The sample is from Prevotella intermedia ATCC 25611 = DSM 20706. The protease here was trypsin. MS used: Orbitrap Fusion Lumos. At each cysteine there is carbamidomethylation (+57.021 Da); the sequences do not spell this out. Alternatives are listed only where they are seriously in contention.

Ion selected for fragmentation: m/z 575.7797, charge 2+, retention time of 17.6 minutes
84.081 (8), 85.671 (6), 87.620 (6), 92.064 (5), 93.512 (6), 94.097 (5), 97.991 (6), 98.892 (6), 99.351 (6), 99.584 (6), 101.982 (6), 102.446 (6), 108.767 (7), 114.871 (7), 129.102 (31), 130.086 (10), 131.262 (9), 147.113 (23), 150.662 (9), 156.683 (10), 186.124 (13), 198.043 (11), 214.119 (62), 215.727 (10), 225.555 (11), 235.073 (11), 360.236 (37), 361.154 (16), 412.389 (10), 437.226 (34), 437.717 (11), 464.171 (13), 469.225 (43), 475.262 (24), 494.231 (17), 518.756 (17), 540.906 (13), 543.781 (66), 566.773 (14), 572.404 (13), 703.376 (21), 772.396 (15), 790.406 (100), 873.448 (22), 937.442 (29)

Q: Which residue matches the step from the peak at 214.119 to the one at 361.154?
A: Difference 147.035, in line with methionine (M) with oxidation (residue mass 147.035).

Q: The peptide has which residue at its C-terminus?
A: Lysine, i.e. K.

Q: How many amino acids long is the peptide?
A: 11 amino acid residues.

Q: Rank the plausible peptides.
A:
1. GGVM[Oxidation]SEVDGRK (99%)

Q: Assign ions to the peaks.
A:
  790.41 y7+
  543.78 prec-CH4SO++
  214.12 b3+
  469.23 y8++
  360.24 y3+
  437.23 y8-CH4SO++
  129.10 y1-H2O+
  937.44 y8+
  475.26 y4+
  147.11 y1+
  873.45 y8-CH4SO+
  703.38 y6+
  518.76 y9++
  361.15 b4+
  772.40 y7-H2O+
  566.77 prec-H2O++
  186.12 a3+
  235.07 internal M[Oxidation]S
  130.09 y1-NH3+
  84.08 immonium K-NH3